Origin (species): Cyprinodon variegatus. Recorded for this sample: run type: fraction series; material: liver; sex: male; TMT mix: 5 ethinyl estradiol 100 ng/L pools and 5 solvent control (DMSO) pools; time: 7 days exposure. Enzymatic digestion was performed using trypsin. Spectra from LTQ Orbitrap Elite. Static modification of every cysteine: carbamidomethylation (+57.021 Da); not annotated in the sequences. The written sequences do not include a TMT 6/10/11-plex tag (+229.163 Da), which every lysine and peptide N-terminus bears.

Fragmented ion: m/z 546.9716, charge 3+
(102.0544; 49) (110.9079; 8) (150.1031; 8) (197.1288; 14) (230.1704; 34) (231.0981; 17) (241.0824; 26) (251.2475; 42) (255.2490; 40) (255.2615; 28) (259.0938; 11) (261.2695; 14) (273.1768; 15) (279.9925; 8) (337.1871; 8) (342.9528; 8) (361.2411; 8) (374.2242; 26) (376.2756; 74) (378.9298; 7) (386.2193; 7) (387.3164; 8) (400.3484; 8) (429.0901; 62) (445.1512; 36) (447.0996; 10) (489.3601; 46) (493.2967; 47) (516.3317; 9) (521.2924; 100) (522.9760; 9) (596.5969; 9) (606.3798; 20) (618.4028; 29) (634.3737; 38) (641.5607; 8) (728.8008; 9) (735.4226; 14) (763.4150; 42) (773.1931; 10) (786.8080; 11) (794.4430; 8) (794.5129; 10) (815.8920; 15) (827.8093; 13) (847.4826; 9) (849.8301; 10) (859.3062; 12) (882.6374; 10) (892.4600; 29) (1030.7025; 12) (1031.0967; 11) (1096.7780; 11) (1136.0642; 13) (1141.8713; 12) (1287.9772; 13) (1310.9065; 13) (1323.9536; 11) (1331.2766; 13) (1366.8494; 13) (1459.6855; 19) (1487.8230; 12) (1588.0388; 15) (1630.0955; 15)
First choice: SGFIEEEELK - almost certain, 99%
Calculated monoisotopic mass: 1637.8918 Da | Precursor error: +0.7 ppm | Cleavages seen: 8 of 9 | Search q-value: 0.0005 | Stretches of unproven order: S1-G2
Explained peaks:
(102.0544; 49)(immonium E) (110.9079; 8)(?) (150.1031; 8)(?) (197.1288; 14)(?) (230.1704; 34)(tag ion) (231.0981; 17)(?) (241.0824; 26)(?) (251.2475; 42)(?) (255.2490; 40)(?) (255.2615; 28)(?) (259.0938; 11)(?) (261.2695; 14)(?) (273.1768; 15)(?) (279.9925; 8)(?) (337.1871; 8)(?) (342.9528; 8)(?) (361.2411; 8)(?) (374.2242; 26)(b2) (376.2756; 74)(y1) (378.9298; 7)(?) (386.2193; 7)(?) (387.3164; 8)(?) (400.3484; 8)(?) (429.0901; 62)(?) (445.1512; 36)(?) (447.0996; 10)(?) (489.3601; 46)(y2) (493.2967; 47)(a3) (516.3317; 9)(?) (521.2924; 100)(b3) (522.9760; 9)(?) (596.5969; 9)(?) (606.3798; 20)(a4) (618.4028; 29)(y3) (634.3737; 38)(b4) (641.5607; 8)(?) (728.8008; 9)(?) (735.4226; 14)(a5) (763.4150; 42)(b5) (773.1931; 10)(?) (786.8080; 11)(?) (794.4430; 8)(?) (794.5129; 10)(?) (815.8920; 15)(?) (827.8093; 13)(?) (847.4826; 9)(?) (849.8301; 10)(?) (859.3062; 12)(?) (882.6374; 10)(?) (892.4600; 29)(b6) (1030.7025; 12)(?) (1031.0967; 11)(?) (1096.7780; 11)(?) (1136.0642; 13)(?) (1141.8713; 12)(?) (1287.9772; 13)(?) (1310.9065; 13)(?) (1323.9536; 11)(?) (1331.2766; 13)(?) (1366.8494; 13)(?) (1459.6855; 19)(?) (1487.8230; 12)(?) (1588.0388; 15)(?) (1630.0955; 15)(?)